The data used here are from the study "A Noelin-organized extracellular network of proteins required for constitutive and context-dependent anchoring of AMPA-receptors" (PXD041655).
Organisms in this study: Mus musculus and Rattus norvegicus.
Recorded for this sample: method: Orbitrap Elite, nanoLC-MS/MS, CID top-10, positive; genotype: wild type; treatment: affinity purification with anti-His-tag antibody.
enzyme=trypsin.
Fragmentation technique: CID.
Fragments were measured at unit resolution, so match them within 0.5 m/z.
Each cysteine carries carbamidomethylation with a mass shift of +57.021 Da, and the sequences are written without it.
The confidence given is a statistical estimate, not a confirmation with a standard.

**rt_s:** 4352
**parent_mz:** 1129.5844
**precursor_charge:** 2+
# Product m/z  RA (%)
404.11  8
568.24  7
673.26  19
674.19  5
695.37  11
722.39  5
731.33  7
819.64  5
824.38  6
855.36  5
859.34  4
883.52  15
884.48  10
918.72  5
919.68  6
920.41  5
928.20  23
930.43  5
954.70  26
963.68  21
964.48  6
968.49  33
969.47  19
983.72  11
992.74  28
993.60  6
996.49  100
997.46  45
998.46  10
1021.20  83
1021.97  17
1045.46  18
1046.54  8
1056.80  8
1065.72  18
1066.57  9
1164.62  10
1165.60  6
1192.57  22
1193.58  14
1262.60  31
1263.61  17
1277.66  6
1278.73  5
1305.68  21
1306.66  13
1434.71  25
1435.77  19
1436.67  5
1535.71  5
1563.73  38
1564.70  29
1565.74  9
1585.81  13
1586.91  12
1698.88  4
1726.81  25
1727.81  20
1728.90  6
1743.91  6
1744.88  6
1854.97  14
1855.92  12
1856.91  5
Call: (+27.99)-MDELRPLIPVLEEYKADAK - fairly confident
Elemental formula: C101H164N24O32S; Theoretical neutral mass: 2257.1664 Da; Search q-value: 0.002; Neutral mass: 2257.154 Da; Order taken from the database: M1-D2, L4-R5, P6-L7, P9-V10, K15-A16, A18-K19
Identified fragments: b3 or y4 at 404.11; b5 at 673.26; b5 isotope at 674.19; y6 at 695.37; y7 at 824.38; a7 at 855.36; b7 at 883.52; b7 isotope at 884.48; y16(2+) or b15(2+) at 928.20; b16(2+) at 963.68; a8 at 968.49; y17-H2O(2+) at 983.72; y17(2+) at 992.74; b8 at 996.49; b8 isotope at 997.46; b17(2+) at 1021.20; a10 at 1164.62; b10 at 1192.57; b10 isotope at 1193.58; y11 at 1262.60; y11 isotope at 1263.61; a11 at 1277.66; b11 at 1305.68; b11 isotope at 1306.66; b12 at 1434.71; b12 isotope at 1435.77; a13 at 1535.71; b13 at 1563.73; b13 isotope at 1564.70; y14 at 1585.81; y14 isotope at 1586.91; a14 at 1698.88; b14 at 1726.81; b14 isotope at 1727.81; y16 at 1854.97; y16 isotope at 1855.92